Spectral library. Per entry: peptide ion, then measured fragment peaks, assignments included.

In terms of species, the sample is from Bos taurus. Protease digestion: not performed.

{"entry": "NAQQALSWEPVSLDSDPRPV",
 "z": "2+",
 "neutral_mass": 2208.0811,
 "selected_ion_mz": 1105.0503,
 "data": [[101.071, 23, "imm(Q)"], [138.054, 13], [152.578, 11], [158.092, 17, "a2"], [168.065, 10], [186.086, 12, "b2"], [200.101, 14, "int. AQ"], [204.086, 36], [220.542, 12], [225.448, 10], [240.097, 16], [254.160, 23, "int. PR"], [257.123, 43, "int. QQ"], [297.117, 13, "b3-NH3"], [311.134, 21], [314.145, 73, "b3"], [316.126, 12, "int. WE"], [328.159, 34, "int. AQQ"], [331.171, 29], [340.161, 18], [385.179, 13], [392.834, 12], [399.198, 15, "int. AQQA"], [424.218, 18], [425.176, 14, "b4-NH3"], [441.188, 18], [442.203, 103, "b4"], [468.291, 892, "y4"], [481.241, 19], [496.214, 87, "b5-NH3"], [498.267, 15], [512.280, 17], [513.240, 217, "b5"], [529.516, 15], [546.854, 42], [592.270, 21], [609.297, 92, "b6-NH3"], [626.323, 145, "b6"], [670.350, 50, "y6"], [679.318, 23], [684.820, 17], [695.346, 36, "b7-H2O"], [696.333, 49, "b7-NH3"], [698.304, 16], [713.355, 70, "b7"], [715.338, 18], [768.342, 85, "y7-NH3"], [785.376, 102, "y7"], [810.086, 16], [864.390, 22], [881.429, 27, "b8-H2O"], [882.419, 48], [898.459, 30, "y8"], [899.443, 31], [960.884, 18], [962.075, 19], [985.491, 267, "y9"], [994.428, 29], [1010.467, 44, "b9-H2O"], [1011.457, 67, "b9-NH3"], [1028.473, 128, "b9"], [1181.612, 1000, "y11"], [1225.598, 23], [1292.642, 36, "y12-H2O"], [1310.653, 459, "y12"], [1479.727, 26], [1496.732, 315, "y13"], [1583.762, 660, "y14"], [1683.768, 44], [1696.853, 159, "y15"], [1767.884, 139, "y16"], [1776.280, 27]]}
Assignment confidence: near certain, 99%

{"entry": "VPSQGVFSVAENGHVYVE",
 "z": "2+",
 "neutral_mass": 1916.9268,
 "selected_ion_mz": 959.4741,
 "data": [[101.070, 48, "imm(Q)"], [110.071, 178, "imm(H)"], [120.080, 138, "imm(F)"], [123.091, 33], [129.102, 126], [136.075, 119, "imm(Y)"], [138.054, 37], [140.118, 155], [169.133, 72, "a2"], [197.127, 95, "b2"], [200.138, 50], [212.102, 38], [215.138, 28], [216.097, 52, "int. SQ"], [223.154, 31], [226.154, 42], [251.149, 78], [256.163, 29, "a3"], [263.137, 29, "int. VY"], [293.112, 53], [295.138, 29, "int. PSQ-H2O"], [313.148, 59, "int. PSQ"], [314.206, 80], [325.185, 30], [364.233, 30], [370.169, 30, "int. PSQG"], [371.165, 28], [376.179, 28], [388.098, 62], [412.218, 34, "b4"], [441.244, 42, "a5"], [469.239, 78, "b5"], [501.180, 53], [524.345, 29], [568.307, 48, "b6"], [572.219, 64], [655.807, 60], [672.459, 37], [683.336, 38], [683.962, 34], [691.343, 158], [696.831, 48, "b14-NH3++"], [703.342, 32, "y6"], [741.378, 36], [757.870, 51], [809.999, 37], [822.411, 36], [824.747, 35], [828.391, 42], [836.908, 51], [845.910, 71], [870.410, 40], [906.614, 35], [906.953, 60], [931.450, 38], [931.936, 35], [942.453, 43], [950.956, 60, "precursor-NH3++"], [953.452, 51], [961.190, 69], [961.480, 59], [969.463, 41], [985.705, 40], [995.525, 53], [996.732, 51], [1000.493, 41], [1003.497, 70], [1017.458, 66, "y9"], [1021.424, 45], [1021.597, 69], [1021.721, 59], [1031.877, 56], [1056.500, 52], [1074.005, 58], [1076.526, 50], [1100.525, 59], [1104.498, 60], [1109.573, 62], [1116.528, 63, "y10"], [1137.369, 47], [1152.841, 56], [1203.563, 183, "y11"], [1210.589, 57], [1236.748, 54], [1245.586, 61], [1272.630, 98, "b13"], [1334.142, 64], [1335.851, 58], [1350.630, 138, "y12"], [1409.673, 650, "b14"], [1414.696, 51], [1506.719, 83, "y14"], [1508.752, 352, "b15"], [1512.989, 64], [1604.705, 55], [1671.806, 422, "b16"], [1688.696, 84], [1770.875, 243, "b17"], [1818.850, 350, "y17"], [1917.927, 1000, "precursor"]]}
Assignment confidence: near certain, 99%